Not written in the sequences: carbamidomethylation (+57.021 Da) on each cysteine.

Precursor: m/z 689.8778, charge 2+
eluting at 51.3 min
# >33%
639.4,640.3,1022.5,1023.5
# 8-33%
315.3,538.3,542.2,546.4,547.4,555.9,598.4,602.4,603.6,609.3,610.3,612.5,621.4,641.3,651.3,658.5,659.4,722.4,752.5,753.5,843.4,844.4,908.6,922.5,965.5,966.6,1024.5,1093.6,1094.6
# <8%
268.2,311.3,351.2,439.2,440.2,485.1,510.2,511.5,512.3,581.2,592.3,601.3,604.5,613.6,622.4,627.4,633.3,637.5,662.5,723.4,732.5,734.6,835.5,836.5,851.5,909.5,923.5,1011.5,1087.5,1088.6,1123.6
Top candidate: QGGITSDQAAVISK(+4) (probable, 85%)
Elemental formula: C57H95[2H]4N17O22 | Precursor mass error: +0.6 ppm | Explained intensity: 17% | Bonds covered: 6 of 13 | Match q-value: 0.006 | Source protein: COMM domain-containing protein 1 (COMMD1, Q8N668) | Protein positions: 83-96 | Taxon: Homo sapiens
Peak labels: 351.2 = y3 | 439.2 = b5-18 | 440.2 = b5-17 | 592.3 = y6 | 659.4 = b7 | 835.5 = y8 | 922.5 = y9 | 923.5 = y9 13C | 1011.5 = b11-17 | 1023.5 = y10 | 1024.5 = y10 13C | 1123.6 = b12-18

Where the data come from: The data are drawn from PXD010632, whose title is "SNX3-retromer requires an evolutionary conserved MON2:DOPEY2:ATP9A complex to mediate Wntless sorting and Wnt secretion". Organism(s): Homo sapiens. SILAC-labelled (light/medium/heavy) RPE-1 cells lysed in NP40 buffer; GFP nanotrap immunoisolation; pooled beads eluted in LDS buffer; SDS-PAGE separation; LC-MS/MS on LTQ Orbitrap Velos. Experimental condition: strain: RPE-1; material: cell lysate; extract: GFP nanotrap immunoprecipitation; silac channels: GFP (light), GFP-SNX3 (medium), GFP-SNX12 (heavy). The enzyme used for digestion was trypsin. Which instrument and fragmentation? LTQ Orbitrap Velos and CID. The fragment scans are low resolution (about ±0.5 m/z).